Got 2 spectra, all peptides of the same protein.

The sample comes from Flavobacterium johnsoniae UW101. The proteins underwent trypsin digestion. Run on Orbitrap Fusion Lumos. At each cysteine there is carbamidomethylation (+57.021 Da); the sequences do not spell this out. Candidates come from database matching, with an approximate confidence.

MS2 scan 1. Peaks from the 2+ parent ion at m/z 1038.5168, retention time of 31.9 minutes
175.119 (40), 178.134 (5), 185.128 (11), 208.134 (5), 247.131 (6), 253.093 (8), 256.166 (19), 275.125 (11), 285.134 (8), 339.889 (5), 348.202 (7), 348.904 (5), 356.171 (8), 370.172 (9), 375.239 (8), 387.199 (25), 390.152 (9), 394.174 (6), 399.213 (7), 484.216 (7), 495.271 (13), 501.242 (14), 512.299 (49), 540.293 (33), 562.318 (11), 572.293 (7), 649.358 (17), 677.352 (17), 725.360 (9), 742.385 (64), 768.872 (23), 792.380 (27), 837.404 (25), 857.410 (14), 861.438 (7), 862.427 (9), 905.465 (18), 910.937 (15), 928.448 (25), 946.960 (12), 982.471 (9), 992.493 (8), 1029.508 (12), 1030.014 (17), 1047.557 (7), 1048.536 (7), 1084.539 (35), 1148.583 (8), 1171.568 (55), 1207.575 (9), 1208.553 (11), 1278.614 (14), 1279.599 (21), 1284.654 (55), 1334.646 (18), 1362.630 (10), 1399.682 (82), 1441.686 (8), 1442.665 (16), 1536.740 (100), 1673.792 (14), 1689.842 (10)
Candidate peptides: {"IAAFHHDLSGVADQLNPDR": "99%"}
Peak annotations:
| m/z | ion |
|---|---|
| 175.119 | y1 |
| 387.199 | y3 |
| 501.242 | y4 |
| 742.385 | y6 |
| 857.410 | y7 |
| 928.448 | y8 |
| 1084.539 | y10 |
| 1171.568 | y11 |
| 1284.654 | y12 |
| 1399.682 | y13 |
| 1536.740 | y14 |
| 768.872 | y14²⁺ |
| 1673.792 | y15 |
| 837.404 | y15²⁺ |
| 910.937 | y16²⁺ |
| 185.128 | b2 |
| 256.166 | b3 |
| 540.293 | b5 |
| 677.352 | b6 |
| 792.380 | b7 |
| 905.465 | b8 |
| 992.493 | b9 |
| 1148.583 | b11 |
| 1334.646 | b13 |
| 1689.842 | b16 |
| 370.172 | y3-NH3 |
| 484.216 | y4-NH3 |
| 725.360 | y6-NH3 |
| 512.299 | a5 |
| 649.358 | a6 |
| 1029.508 | parent-H2O²⁺ |
| 247.131 | internal-HH-CO |
| 253.093 | internal-HD |
| 275.125 | internal-HH |
| 285.134 | internal-FH |
| 356.171 | internal-AFH |
| 390.152 | internal-HHD |
| 1030.014 | parent-H2O²⁺ iso1 |

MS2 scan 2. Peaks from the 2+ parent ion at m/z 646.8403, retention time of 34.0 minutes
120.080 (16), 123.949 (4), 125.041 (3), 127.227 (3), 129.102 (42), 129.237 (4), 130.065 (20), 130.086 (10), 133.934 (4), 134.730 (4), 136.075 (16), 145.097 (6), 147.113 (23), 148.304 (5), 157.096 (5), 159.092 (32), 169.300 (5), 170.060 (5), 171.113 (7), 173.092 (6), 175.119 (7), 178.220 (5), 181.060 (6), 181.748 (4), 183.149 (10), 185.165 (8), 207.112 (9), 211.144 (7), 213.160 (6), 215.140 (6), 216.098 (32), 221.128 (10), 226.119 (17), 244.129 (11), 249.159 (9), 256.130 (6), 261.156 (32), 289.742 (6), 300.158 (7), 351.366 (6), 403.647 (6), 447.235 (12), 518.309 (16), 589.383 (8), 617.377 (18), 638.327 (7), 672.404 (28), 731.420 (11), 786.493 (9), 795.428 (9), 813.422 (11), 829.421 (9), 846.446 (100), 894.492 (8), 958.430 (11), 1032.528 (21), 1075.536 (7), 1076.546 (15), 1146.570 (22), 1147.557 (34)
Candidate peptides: {"RTFLVNDWNK": "99%"}
Peak annotations:
| m/z | ion |
|---|---|
| 147.113 | y1 |
| 261.156 | y2 |
| 447.235 | y3 |
| 518.309 | b4 |
| 617.377 | b5 |
| 731.420 | b6 |
| 846.446 | b7 |
| 1032.528 | b8 |
| 1146.570 | b9 |
| 129.102 | y1-H2O |
| 130.086 | y1-NH3 |
| 244.129 | y2-NH3 |
| 829.421 | b7-NH3 |
| 589.383 | a5 |
| 638.327 | parent-NH3²⁺ |
| 185.165 | internal-LV-CO |
| 213.160 | internal-LV |
| 120.080 | imm F |
| 159.092 | imm W |

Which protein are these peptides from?
Secretion system C-terminal sorting domain-containing protein (Fjoh_2150, A5FHZ4).

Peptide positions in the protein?
IAAFHHDLSGVADQLNPDR (133-151), RTFLVNDWNK (231-240).

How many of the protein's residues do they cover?
The protein has 356 residues and they cover 29 of them (8%).